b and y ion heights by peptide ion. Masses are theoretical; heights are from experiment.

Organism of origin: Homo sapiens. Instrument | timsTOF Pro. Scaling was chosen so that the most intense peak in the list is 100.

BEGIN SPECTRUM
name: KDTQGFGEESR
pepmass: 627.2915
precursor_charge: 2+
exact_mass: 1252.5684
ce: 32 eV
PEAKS
| 345.177 | 99 | b3
| 391.194 | 66 | y3
| 677.325 | 90 | b6
| 724.326 | 89 | y6
| 781.348 | 86 | y7
| 909.406 | 100 | y8
| 1010.454 | 95 | y9
| 1125.481 | 95 | y10
END SPECTRUM

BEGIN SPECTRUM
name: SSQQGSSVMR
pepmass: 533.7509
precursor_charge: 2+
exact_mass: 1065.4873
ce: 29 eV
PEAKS
| 303.130 | 58 | b3
| 405.228 | 74 | y3
| 492.260 | 80 | y4
| 575.242 | 19 | b6
| 579.292 | 66 | y5
| 636.313 | 100 | y6
| 764.372 | 42 | y7
| 892.431 | 59 | y8
END SPECTRUM

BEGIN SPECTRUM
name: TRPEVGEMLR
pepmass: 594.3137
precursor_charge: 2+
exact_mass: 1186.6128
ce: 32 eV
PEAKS
| 419.243 | 23 | y3
| 605.308 | 55 | y5
| 769.384 | 45 | b7
| 833.419 | 100 | y7
| 900.424 | 39 | b8
| 930.471 | 35 | y8
| 1013.508 | 30 | b9
END SPECTRUM

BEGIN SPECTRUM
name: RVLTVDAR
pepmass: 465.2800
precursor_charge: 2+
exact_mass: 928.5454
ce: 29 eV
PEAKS
| 246.156 | 65 | y2
| 369.261 | 50 | b3
| 470.309 | 100 | b4
| 561.299 | 74 | y5
| 569.377 | 40 | b5
| 674.383 | 53 | y6
| 684.404 | 94 | b6
| 755.441 | 51 | b7
| 773.452 | 32 | y7
END SPECTRUM

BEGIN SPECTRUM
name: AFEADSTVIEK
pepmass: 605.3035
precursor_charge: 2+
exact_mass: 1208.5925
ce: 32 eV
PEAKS
| 389.239 | 68 | y3
| 676.388 | 29 | y6
| 791.415 | 22 | y7
| 862.452 | 100 | y8
| 991.494 | 41 | y9
END SPECTRUM

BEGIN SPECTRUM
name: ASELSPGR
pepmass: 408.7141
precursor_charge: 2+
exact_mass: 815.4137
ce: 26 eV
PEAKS
| 329.193 | 100 | y3
| 416.225 | 39 | y4
| 529.309 | 95 | y5
| 658.352 | 17 | y6
| 745.384 | 46 | y7
END SPECTRUM

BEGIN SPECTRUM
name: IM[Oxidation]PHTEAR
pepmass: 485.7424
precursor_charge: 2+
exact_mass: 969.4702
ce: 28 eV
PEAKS
| 246.156 | 53 | y2
| 358.180 | 36 | b3
| 476.246 | 68 | y4
| 495.238 | 43 | b4
| 613.305 | 41 | y5
| 710.358 | 100 | y6
END SPECTRUM

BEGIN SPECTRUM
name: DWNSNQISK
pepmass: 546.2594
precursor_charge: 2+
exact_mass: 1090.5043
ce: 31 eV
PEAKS
| 234.145 | 33 | y2
| 302.114 | 37 | b2
| 347.229 | 21 | y3
| 416.156 | 28 | b3
| 475.287 | 27 | y4
| 503.188 | 38 | b4
| 589.330 | 17 | y5
| 676.362 | 32 | y6
| 745.290 | 20 | b6
| 790.405 | 100 | y7
| 976.485 | 20 | y8
END SPECTRUM

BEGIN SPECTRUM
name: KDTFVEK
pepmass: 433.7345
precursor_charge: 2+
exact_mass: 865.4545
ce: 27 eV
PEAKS
| 244.129 | 100 | b2
| 276.155 | 28 | y2
| 375.224 | 47 | y3
| 492.245 | 33 | b4
| 522.292 | 32 | y4
| 591.314 | 33 | b5
| 623.340 | 30 | y5
| 720.356 | 22 | b6
| 738.367 | 50 | y6
END SPECTRUM

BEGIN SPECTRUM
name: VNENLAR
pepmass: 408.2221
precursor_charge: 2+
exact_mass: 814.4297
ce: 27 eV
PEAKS
| 246.156 | 100 | y2
| 359.240 | 57 | y3
| 473.283 | 7 | y4
| 602.326 | 67 | y5
| 716.369 | 64 | y6
END SPECTRUM

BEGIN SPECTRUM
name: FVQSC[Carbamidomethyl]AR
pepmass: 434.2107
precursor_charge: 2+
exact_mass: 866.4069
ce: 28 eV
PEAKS
| 406.187 | 65 | y3
| 493.219 | 89 | y4
| 621.277 | 70 | y5
| 622.265 | 100 | b5
| 720.346 | 35 | y6
END SPECTRUM